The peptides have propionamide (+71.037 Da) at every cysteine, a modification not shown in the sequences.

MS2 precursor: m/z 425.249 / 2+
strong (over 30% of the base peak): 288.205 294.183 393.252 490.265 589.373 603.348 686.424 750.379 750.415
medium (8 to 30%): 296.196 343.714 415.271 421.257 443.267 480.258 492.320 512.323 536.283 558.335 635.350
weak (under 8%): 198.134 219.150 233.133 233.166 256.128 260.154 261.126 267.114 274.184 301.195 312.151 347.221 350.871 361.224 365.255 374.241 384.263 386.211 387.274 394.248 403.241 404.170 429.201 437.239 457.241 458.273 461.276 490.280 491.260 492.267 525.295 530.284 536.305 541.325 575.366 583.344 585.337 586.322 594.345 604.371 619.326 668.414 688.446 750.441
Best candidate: YPPVVFK
Confidence: 95%
Other candidates: -
Molecular formula: C44H64N8O9; Theoretical neutral mass: 848.4796 Da; Share of listed intensity explained: 36%; Bond coverage: 5 of 6; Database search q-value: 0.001; Cleavage: one end was not made by the enzyme
Peak assignments: 589.373 [y5], 686.424 [y6], 393.252 [y3], 294.183 [y2], 296.196 [int PVV], 343.714 [y6++], 492.320 [y4], 443.267 [int PVVF], 233.133 [a2], 261.126 [b2], 457.241 [b4]

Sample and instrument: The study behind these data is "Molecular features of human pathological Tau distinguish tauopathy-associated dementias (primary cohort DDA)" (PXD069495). Source organism: Homo sapiens. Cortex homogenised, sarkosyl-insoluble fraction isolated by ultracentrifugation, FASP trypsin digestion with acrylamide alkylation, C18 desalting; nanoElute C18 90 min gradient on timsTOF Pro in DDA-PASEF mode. Sample conditions: material: cerebral cortex; clinical group: Alzheimer disease; extract: sarkosyl-insoluble fraction. The sample was digested using trypsin. Source instrument: timsTOF Pro.